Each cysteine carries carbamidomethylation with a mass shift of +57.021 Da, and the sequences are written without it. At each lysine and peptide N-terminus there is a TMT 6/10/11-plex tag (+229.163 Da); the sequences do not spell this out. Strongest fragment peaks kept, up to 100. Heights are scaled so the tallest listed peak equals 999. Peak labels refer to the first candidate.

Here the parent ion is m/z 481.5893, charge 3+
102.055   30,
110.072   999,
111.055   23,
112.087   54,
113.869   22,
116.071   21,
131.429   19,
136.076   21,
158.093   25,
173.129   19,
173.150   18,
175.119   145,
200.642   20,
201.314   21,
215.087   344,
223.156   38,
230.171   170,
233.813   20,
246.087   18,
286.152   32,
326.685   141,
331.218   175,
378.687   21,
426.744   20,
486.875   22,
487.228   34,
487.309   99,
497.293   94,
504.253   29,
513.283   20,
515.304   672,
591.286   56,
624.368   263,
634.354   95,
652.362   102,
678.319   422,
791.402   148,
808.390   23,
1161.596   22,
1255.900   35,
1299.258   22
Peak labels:
110.072 → Imm-H
112.087 → Imm-R-17
158.093 → y1-17
175.119 → y1
230.171 → whole tag
286.152 → y2-17
326.685 → b4(2+)
331.218 → b1
426.744 → b6(2+)
487.228 → y4-17
487.309 → a3
497.293 → b3-18
504.253 → y4
515.304 → b3
591.286 → y5
624.368 → a4
634.354 → b4-18
652.362 → b4
678.319 → y6
791.402 → y7
Hits: {"TPSHLSSNSQR": "99%"}
Molecular formula: C56[13C]4H100N19[15N]O21
Calculated mass: 1441.7476 Da
Precursor mass error: -1.1 ppm
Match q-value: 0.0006
Source protein: Centromere protein F (CENPF, P49454)
Position in protein: 224-234
Precursor neutral mass: 1441.746 Da
Order taken from the database: P2-S3, N8-Q10

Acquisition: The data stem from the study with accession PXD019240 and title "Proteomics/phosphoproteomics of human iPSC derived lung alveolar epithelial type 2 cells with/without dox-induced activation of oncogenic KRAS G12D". Biological source: Homo sapiens. Sample conditions: strain: iPSC line with NKX2-1 GFP and SFTPC tdTomato reporters; material: iPSC-derived alveolar epithelial type 2 cells; genotype: doxycycline-inducible KRAS G12D in AAVS1; extract: whole proteome; tmt mix: doxycycline vs vehicle. Proteolytic enzyme: trypsin. MS/MS acquired on Q Exactive HF-X. Note that fragments of known charge are reported as if singly charged.